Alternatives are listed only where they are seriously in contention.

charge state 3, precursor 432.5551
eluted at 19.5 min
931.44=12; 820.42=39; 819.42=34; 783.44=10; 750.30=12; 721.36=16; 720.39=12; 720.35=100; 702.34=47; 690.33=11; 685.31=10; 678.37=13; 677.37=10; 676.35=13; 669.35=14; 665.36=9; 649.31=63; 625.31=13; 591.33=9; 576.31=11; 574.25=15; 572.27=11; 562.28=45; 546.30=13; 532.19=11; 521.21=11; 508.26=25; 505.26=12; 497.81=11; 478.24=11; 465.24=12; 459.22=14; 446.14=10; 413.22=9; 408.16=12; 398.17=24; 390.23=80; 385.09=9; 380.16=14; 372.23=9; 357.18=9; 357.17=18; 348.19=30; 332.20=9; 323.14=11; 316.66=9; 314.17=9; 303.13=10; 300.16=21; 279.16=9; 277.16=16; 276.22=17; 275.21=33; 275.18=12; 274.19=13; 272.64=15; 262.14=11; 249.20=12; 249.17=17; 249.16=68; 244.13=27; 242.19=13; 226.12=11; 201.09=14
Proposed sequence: YLAEVASGDDKK
Certainty: 99%
Cleavages seen: 8 of 11
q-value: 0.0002
Observed mass: 1294.643 Da
Order taken from the database: Y1-A3
Peaks accounted for: y4-H2O^2+ 244.13; a2 249.16; y2 275.21; b3 348.19; y3-H2O 372.23; y3 390.23; b4-H2O 459.22; y4 505.26; y5 562.28; y6 649.31; y7-H2O 702.34; y7 720.35; y8 819.42; y9-NH3 931.44

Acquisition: Digestion protease: trypsin. Recorded on timsTOF Pro.